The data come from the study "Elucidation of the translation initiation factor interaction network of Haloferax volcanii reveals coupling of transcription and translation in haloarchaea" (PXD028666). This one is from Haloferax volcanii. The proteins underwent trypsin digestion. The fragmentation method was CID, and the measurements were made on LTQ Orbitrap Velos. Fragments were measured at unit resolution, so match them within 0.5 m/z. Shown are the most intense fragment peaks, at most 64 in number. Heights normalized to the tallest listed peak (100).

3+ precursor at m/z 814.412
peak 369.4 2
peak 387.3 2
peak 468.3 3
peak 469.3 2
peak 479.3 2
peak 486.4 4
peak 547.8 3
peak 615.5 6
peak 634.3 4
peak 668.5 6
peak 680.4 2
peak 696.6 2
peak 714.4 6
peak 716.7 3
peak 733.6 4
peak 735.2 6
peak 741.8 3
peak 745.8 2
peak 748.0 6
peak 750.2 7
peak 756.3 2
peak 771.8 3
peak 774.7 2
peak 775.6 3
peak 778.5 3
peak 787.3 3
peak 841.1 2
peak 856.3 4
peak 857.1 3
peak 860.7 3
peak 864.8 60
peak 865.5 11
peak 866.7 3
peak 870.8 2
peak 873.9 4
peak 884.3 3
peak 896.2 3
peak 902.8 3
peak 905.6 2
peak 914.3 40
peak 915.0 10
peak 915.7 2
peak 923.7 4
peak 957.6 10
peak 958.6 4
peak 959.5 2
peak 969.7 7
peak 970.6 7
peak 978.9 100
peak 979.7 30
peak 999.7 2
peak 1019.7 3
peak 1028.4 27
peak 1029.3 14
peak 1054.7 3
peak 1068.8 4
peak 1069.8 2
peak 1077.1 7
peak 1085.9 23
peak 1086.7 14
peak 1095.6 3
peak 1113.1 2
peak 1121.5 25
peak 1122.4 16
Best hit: SLADVEVNDYLQHPLIEKTEQ
Confidence: 99%
Calculated monoisotopic mass: 2440.2122 Da
Share of listed intensity explained: 57%
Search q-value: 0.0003
Order not fixed by the main ion series: S1-L2, N8-Y10, L11-H13, P14-I16, E17-Q21
Peak assignments:
ion	m/z
y16++	978.9
y14++	864.8
y15++	914.3
y17++	1028.4
y19++	1121.5
y18++	1085.9
y8	957.6
y11++	668.5
b7	714.4
b6	615.5
b5	486.4
y5	634.3
y8 isotope	958.6
b5-H2O	468.3
b4	387.3